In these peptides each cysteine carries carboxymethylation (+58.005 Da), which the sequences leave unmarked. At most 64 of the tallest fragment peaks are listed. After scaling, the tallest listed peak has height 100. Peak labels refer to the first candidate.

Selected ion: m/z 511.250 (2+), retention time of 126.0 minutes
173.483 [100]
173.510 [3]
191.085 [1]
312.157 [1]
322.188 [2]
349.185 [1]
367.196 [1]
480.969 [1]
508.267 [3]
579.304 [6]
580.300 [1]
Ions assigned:
  312.157 b3
  322.188 y2
  508.267 y3
  579.304 y4
Best hit: (pyro)-QISMAWFR
Est. probability: 90%
Modified residues: cyclisation to pyroglutamate on the N-terminus
Calculated monoisotopic mass: 1020.4851 Da
Explained intensity: 11%
Neutral mass: 1020.485 Da
Residues whose order the peaks leave open: Q1-S3, F7-R8

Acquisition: Sample species: Sus scrofa. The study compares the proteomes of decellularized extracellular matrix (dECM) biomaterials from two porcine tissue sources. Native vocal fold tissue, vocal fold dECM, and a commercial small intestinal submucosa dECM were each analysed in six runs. Sample conditions: material: vocal fold; treatment: native (not decellularized). Digestion: trypsin. Data acquired on Orbitrap Fusion.